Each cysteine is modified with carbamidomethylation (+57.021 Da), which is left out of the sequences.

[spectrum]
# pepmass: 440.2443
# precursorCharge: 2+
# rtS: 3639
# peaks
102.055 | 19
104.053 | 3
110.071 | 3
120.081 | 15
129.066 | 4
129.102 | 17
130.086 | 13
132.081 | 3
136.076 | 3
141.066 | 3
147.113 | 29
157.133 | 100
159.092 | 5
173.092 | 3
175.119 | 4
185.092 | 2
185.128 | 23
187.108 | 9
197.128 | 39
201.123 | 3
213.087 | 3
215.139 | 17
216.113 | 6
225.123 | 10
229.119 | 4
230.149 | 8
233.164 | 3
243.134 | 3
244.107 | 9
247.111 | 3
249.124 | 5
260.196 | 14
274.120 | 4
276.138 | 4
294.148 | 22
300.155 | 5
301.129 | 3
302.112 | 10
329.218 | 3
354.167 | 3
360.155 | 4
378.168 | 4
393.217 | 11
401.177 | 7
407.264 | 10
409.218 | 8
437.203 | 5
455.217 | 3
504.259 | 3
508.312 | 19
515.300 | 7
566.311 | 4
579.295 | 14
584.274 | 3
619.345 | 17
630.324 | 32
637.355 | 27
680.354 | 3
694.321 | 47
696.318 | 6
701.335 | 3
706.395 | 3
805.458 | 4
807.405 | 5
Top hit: ELETFIK, probability 98%
Mods: none
Calculated mass: 878.4749 Da
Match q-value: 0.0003
Observed mass: 878.474 Da
Order not fixed by the main ion series: E1-L2
Interpreted peaks: [(147.113, "y1"), (260.196, "y2"), (407.264, "y3"), (508.312, "y4"), (637.355, "y5"), (243.134, "b2"), (129.102, "y1-H2O"), (130.086, "y1-NH3"), (619.345, "y5-H2O"), (225.123, "b2-H2O"), (354.167, "b3-H2O"), (455.217, "b4-H2O"), (102.055, "a1"), (215.139, "a2"), (360.155, "internal ETF-H2O"), (378.168, "internal ETF"), (120.081, "imm(F)")]
Looks chimeric with: ALDWVM[+15.9949]K/2 at m/z 439.72, with b2 185.128, y2 294.148, b3 300.155, y3 393.217, y4 579.295, y5 694.321, y6 807.405

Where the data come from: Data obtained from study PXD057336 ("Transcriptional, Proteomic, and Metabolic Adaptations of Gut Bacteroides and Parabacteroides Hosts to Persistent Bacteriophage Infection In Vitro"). Proteins were subjected to digestion with trypsin. Measured on Orbitrap Exploris 480 (HCD).